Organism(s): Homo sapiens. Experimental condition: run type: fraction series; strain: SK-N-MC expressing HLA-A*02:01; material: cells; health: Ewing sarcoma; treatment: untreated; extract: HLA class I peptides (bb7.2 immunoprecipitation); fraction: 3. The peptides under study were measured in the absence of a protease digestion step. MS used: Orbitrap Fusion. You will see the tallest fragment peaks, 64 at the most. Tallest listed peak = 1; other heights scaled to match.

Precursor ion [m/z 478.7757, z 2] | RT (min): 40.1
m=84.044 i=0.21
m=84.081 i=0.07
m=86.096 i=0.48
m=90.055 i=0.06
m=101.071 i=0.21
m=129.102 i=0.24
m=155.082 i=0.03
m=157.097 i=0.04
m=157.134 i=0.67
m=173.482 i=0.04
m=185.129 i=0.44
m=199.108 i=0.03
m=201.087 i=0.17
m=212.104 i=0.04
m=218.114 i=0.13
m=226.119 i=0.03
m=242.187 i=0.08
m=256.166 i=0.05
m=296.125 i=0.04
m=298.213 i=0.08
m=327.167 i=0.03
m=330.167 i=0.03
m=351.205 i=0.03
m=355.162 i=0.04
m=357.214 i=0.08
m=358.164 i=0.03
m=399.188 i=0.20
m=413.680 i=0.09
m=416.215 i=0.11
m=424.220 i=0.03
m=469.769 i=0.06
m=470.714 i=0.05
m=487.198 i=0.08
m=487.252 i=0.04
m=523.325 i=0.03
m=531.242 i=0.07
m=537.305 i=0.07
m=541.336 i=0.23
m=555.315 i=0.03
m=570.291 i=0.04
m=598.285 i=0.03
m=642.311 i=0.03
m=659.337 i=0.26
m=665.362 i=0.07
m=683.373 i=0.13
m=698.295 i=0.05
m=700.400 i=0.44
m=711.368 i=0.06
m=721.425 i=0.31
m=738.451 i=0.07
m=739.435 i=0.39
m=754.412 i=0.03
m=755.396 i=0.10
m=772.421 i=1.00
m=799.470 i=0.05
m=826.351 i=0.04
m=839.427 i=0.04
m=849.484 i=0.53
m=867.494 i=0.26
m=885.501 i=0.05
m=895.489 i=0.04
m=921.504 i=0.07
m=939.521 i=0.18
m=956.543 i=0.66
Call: ALLKDPTQA (0.99)
Chemical formula: C42H73N11O14
Protein: WD repeat and FYVE domain-containing protein 3 (WDFY3, Q8IZQ1)
Position in protein: 518-526
Species: Homo sapiens
Neutral mass: 955.537 Da
Stretches of unproven order: P6-T7
Marked peaks:
  90.055 y_1
  218.114 y_2
  416.215 y_4
  531.242 y_5
  659.337 y_6
  772.421 y_7
  885.501 y_8
  185.129 b_2
  298.213 b_3
  541.336 b_5
  739.435 b_7
  867.494 b_8
  201.087 y_2-NH3
  399.188 y_4-NH3
  642.311 y_6-NH3
  754.412 y_7-H2O
  755.396 y_7-NH3
  523.325 b_5-H2O
  721.425 b_7-H2O
  849.484 b_8-H2O
  157.134 a_2
  469.769 prec-H2O 2+
  956.543 prec
  199.108 internal PT
  242.187 internal LK
  327.167 internal PTQ
  357.214 internal LKD
  84.044 imm Q-NH3
  84.081 imm K-NH3
  86.096 imm L/I
  101.071 imm Q